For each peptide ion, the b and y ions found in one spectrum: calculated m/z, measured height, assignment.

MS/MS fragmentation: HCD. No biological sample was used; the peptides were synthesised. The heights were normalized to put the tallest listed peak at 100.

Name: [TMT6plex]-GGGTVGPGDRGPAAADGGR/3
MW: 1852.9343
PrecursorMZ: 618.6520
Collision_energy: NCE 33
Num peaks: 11
289.162 10 y3
464.241 3 y10^2
542.291 2 b10^2
601.351 1 b5
619.328 100 b12^2
658.372 2 b6
725.884 1 b15^2
771.374 2 y9
783.397 17 b16^2
840.419 2 b18^2
927.473 2 y10

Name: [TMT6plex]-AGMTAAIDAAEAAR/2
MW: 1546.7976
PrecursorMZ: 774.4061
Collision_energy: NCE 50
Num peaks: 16
175.119 100 y1
246.156 15 y2
301.207 55 b1
317.193 41 y3
358.229 69 b2
446.236 5 y4
489.269 43 b3
517.273 6 y5
588.310 48 y6
590.317 56 b4
661.354 79 b5
703.337 3 y7
732.391 60 b6
845.475 4 b7
960.502 12 b8
1031.539 1 b9

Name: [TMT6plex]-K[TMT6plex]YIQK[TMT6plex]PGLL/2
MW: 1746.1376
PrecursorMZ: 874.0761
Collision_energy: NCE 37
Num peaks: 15
399.260 11 y4
496.321 9 b4^2
587.428 50 b1
674.950 100 b5^2
723.476 10 b6^2
750.491 33 b2
751.987 30 b7^2
756.518 22 y5
808.529 29 b8^2
863.576 25 b3
884.577 13 y6
991.634 33 b4
997.661 10 y7
1160.724 12 y8
1348.892 5 b5

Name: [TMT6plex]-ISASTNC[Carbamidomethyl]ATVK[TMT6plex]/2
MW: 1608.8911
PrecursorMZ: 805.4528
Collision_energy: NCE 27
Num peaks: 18
343.254 91 b1
376.276 100 y1
430.286 26 b2
475.344 25 y2
501.323 34 b3
576.392 18 y3
588.355 17 b4
647.429 13 y4
689.403 14 b5
803.446 14 b6
807.460 16 y5
921.503 12 y6
963.477 7 b7
1022.550 11 y7
1109.582 20 y8
1180.619 11 y9
1234.630 20 b10
1267.651 41 y10

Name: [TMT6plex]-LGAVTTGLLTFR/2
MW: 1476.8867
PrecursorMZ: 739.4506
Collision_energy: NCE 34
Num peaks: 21
175.119 69 y1
322.187 12 y2
343.254 100 b1
400.276 30 b2
423.235 8 y3
471.313 51 b3
536.319 4 y4
570.381 35 b4
649.403 2 y5
671.429 12 b5
706.425 8 y6
772.477 7 b6
807.472 7 y7
829.498 20 b7
908.520 17 y8
942.582 20 b8
1007.588 12 y9
1055.666 11 b9
1078.625 5 y10
1135.647 33 y11
1156.714 4 b10

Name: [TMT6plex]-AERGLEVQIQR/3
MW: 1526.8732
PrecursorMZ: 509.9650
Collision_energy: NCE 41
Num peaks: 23
175.119 100 y1
272.664 2 y4^2
293.679 23 b3^2
301.207 16 b1
303.178 17 y2
322.190 8 b4^2
378.732 10 b5^2
416.262 26 y3
430.250 25 b2
443.261 92 y7^2
492.787 46 b7^2
544.320 50 y4
549.823 14 y9^2
556.817 99 b8^2
613.359 8 b9^2
643.389 55 y5
677.388 16 b10^2
756.457 2 b5
772.431 33 y6
885.515 25 y7
942.537 31 y8
984.568 10 b7
1112.626 12 b8

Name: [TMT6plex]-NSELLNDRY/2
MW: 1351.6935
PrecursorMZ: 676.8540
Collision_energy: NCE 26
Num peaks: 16
182.081 4 y1
338.182 74 y2
344.213 13 b1
431.245 6 b2
453.209 3 y3
560.288 32 b3
567.252 6 y4
586.317 54 b8^2
673.372 44 b4
680.336 8 y5
786.456 32 b5
793.420 28 y6
900.499 14 b6
922.463 8 y7
1009.495 18 y8
1015.526 100 b7

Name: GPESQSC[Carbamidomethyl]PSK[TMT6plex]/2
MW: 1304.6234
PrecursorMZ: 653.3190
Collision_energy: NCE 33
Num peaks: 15
155.081 12 b2
284.124 18 b3
371.156 8 b4
376.276 9 y1
463.308 5 y2
499.215 9 b5
560.361 100 y3
586.247 5 b6
624.808 6 y9^2
720.391 33 y4
746.277 7 b7
807.423 60 y5
935.482 10 y6
1022.514 11 y7
1151.556 3 y8

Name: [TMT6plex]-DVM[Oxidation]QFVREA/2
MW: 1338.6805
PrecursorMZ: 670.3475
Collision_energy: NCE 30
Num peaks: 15
219.098 6 y2
345.197 100 b1
375.199 18 y3
444.266 33 b2
474.267 10 y4
561.302 41 b7^2
591.301 12 b3
621.336 10 y5
625.824 27 b8^2
719.360 20 b4
749.394 7 y6
866.428 11 b5
896.429 3 y7
965.496 7 b6
995.498 8 y8

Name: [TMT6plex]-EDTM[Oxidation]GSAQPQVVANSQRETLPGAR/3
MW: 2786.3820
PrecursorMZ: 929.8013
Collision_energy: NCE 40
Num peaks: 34
175.119 80 y1
246.156 5 y2
303.178 6 y3
359.213 46 b1
400.230 82 y4
450.257 2 y8^2
474.240 100 b2
513.314 18 y5
514.286 5 y9^2
557.802 8 y10^2
575.287 37 b3
614.362 35 y6
614.823 6 y11^2
650.342 8 y12^2
699.876 9 y13^2
722.323 9 b4
743.405 23 y7
749.410 8 y14^2
779.344 6 b5
813.440 2 y15^2
861.966 52 y16^2
866.376 14 b6
899.506 3 y8
925.995 11 y17^2
937.413 14 b7
961.514 23 y18^2
1005.030 9 y19^2
1033.541 32 y20^2
1065.472 25 b8
1114.596 3 y10
1194.587 8 b20^2
1299.676 5 y12
1398.745 3 y13
1722.925 5 y16

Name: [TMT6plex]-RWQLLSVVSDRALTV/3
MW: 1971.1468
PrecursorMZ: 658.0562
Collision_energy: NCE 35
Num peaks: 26
118.086 22 y1
193.639 10 b1^2
219.134 36 y2
350.708 28 b3^2
386.271 14 b1
407.250 58 b4^2
463.792 62 b5^2
507.308 100 b6^2
556.843 72 b7^2
559.356 50 y5
572.351 18 b2
606.377 46 b8^2
649.893 24 b9^2
674.383 12 y6
700.409 14 b3
707.406 56 b10^2
761.415 96 y7
813.493 30 b4
860.484 98 y8
877.517 12 b13^2
926.577 10 b5
959.552 38 y9
1013.609 14 b6
1046.584 88 y10
1112.678 10 b7
1159.668 22 y11

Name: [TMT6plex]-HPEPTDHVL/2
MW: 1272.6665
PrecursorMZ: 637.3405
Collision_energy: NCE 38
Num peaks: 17
231.170 7 y2
345.692 3 b4^2
367.229 100 b1
368.229 21 y3
396.216 3 b5^2
453.730 37 b6^2
454.230 16 y8^2
464.282 2 b2
483.256 2 y4
522.259 57 b7^2
571.793 5 b8^2
593.324 61 b3
681.357 9 y6
791.425 8 b5
906.452 92 b6
907.452 47 y8
1043.511 3 b7

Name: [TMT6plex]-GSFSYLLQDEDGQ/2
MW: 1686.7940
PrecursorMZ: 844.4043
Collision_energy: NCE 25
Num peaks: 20
147.076 27 y1
204.098 27 y2
319.125 20 y3
374.224 3 b2
448.167 7 y4
521.292 10 b3
563.194 21 y5
608.324 14 b4
691.253 22 y6
771.387 52 b5
804.337 17 y7
884.472 100 b6
917.421 5 y8
997.556 86 b7
1080.484 1 y9
1125.614 53 b8
1240.641 18 b9
1369.684 18 b10
1484.711 15 b11
1541.732 9 b12